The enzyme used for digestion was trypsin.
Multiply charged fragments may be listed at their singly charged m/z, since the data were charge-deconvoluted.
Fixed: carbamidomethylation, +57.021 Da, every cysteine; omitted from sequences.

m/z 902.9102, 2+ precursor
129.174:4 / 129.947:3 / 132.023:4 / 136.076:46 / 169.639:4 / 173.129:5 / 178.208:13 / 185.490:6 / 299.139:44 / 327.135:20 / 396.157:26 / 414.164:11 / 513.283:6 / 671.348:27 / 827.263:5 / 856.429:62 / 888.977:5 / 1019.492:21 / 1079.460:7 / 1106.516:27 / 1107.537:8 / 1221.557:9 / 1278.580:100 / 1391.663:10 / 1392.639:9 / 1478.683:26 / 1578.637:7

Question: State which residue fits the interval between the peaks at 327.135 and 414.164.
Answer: The match is serine (S): gap 87.029, residue mass 87.032.

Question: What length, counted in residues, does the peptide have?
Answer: Peptide length = 17 residues.

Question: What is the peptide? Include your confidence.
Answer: YYSLGDSYGQGTSGPPR (confidence 0.99)

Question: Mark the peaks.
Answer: 136.076 (Imm-Y) | 299.139 (a(2)) | 327.135 (b(2)) | 396.157 (b(3)-H2O) | 414.164 (b(3)) | 513.283 (y(5)) | 671.348 (y(7)) | 856.429 (y(9)) | 1019.492 (y(10)) | 1106.516 (y(11)) | 1221.557 (y(12)) | 1278.580 (y(13)) | 1391.663 (y(14)) | 1478.683 (y(15))

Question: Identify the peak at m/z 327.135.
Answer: The peak at m/z 327.135 is the ion b(2), which here means the first 2 residues (YY), charge 1+.

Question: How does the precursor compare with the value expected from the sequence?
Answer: -0.3 ppm, based on a calculated m/z of 902.9105.

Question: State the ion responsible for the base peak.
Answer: m/z 1278.580: y(13), the last 13 residues (GDSYGQGTSGPPR), charge 1+.

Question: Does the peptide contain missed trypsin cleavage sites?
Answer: None present.